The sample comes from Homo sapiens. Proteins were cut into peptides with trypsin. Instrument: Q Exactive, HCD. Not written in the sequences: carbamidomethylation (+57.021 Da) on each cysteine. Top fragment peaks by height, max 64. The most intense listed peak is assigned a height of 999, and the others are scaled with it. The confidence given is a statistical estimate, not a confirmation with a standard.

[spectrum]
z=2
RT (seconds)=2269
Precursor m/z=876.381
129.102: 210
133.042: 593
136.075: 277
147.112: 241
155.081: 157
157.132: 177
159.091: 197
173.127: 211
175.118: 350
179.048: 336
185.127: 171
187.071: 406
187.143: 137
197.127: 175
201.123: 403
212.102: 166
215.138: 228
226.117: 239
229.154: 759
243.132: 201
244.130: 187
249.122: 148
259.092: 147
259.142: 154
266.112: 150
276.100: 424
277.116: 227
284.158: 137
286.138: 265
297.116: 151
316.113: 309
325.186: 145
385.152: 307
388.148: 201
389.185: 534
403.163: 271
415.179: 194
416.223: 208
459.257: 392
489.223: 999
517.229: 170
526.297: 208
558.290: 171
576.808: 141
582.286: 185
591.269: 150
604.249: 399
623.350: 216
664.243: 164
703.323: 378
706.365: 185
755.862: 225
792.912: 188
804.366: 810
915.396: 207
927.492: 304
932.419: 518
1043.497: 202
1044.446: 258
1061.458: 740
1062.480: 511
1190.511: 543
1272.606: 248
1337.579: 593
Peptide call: VGEEFEEQTVDGRPC
Confidence in the match: 0.99
Formula: C72H110N20O29S | Explained intensity: 41% | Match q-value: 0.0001 | Protein match: Cellular retinoic acid-binding protein 2 (CRABP2, P29373) | Position in protein: 68-82 | Measured neutral mass: 1750.747 Da | Stretches of unproven order: V1-E3, G12-R13
Marked peaks: 489.223: y4; 804.366: y7; 1061.458: y9; 133.042: immonium C(cam); 1337.579: y11; 1190.511: y10; 932.419: y8; 276.100: y2; 604.249: y5; 703.323: y6; 179.048: y1; 316.113: GEE internal; 286.138: b3; 1044.446: y9-NH3; 129.102: a2; 915.396: y8-NH3; 415.179: b4